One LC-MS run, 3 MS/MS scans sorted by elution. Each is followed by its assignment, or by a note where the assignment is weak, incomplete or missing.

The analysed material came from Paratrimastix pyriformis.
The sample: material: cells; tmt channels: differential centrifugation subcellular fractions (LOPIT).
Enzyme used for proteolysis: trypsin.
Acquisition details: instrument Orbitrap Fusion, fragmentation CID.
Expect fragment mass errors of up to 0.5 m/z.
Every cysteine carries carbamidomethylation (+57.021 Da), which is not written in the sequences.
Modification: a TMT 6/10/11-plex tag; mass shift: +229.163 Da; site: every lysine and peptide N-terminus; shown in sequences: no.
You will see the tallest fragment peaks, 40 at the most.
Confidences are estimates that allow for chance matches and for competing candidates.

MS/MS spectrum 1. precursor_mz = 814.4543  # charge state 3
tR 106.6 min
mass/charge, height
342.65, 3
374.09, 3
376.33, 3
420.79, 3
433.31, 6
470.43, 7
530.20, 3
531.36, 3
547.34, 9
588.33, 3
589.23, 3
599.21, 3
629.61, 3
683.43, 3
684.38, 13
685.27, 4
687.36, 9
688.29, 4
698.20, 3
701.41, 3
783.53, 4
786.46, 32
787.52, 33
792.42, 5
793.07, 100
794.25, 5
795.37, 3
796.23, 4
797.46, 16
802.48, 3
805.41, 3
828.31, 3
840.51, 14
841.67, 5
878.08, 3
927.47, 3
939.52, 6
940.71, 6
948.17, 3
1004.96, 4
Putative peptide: NMIVVPEM(ox)VGSVVGVHNGK via the M+1 peak
Confidence: confident
Modified residues: oxidation on M8; Intensity explained: 34%; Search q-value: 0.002
Ions assigned:
y4++	342.65
y1+	376.33
y6++	420.79
y2+	433.31
y3+	547.34
b3+	588.33
y4+	684.38
y4+ iso1	685.27
b4+	687.36
b4+ iso1	688.29
y5+	783.53
b5+	786.46
y6+	840.51
y6+ iso1	841.67
y7+	939.52

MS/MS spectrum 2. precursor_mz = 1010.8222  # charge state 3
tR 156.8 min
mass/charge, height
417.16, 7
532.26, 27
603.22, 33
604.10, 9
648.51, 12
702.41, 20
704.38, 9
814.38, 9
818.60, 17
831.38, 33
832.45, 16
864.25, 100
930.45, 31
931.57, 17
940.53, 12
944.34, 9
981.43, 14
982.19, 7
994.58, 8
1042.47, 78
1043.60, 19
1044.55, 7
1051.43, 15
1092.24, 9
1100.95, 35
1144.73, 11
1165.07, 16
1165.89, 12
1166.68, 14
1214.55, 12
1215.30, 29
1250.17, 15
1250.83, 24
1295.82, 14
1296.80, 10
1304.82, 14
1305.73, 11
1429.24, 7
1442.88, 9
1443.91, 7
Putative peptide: VCTLN(deam)YGQEFGNLCTIVEVADQNR
Confidence: likely
Ions assigned:
y3+	417.16
y4+	532.26
y5+	603.22
y5+ iso1	604.10
b9++	648.51
y6+	702.41
y7-NH3+	814.38
b5+	818.60
y7+	831.38
y7+ iso1	832.45
b13++	864.25
y8+	930.45
y8+ iso1	931.57
b14++	944.34
b6+	981.43
b15++	994.58
b16-H2O++	1042.47
b16++	1051.43
b17++	1100.95
y10+	1144.73
b8+	1166.68
b19++	1214.55
b20++	1250.17
b9+	1295.82
b9+ iso1	1296.80
y11+	1304.82
y11+ iso1	1305.73
b10+	1442.88
b10+ iso1	1443.91

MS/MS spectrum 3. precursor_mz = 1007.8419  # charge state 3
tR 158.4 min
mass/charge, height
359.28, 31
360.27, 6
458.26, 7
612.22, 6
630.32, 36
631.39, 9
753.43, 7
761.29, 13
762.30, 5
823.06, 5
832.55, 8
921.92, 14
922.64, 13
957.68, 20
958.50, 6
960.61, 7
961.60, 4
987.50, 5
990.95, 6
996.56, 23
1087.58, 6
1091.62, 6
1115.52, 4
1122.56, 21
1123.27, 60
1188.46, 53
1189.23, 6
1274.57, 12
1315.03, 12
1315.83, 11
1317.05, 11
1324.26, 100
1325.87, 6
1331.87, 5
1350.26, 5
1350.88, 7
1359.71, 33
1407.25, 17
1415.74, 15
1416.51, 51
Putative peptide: GFGYVSFQTVEQAQAAMQAM(ox)NGVAIR via the M+2 peak
Confidence: possible
Ions assigned:
y3+	359.28
y3+ iso1	360.27
y4+	458.26
y6-NH3+	612.22
b5+	753.43
b15++	921.92
b16++	957.68
b7+	987.50
b8+	1115.52
b19++	1122.56
y13-NH3+	1359.71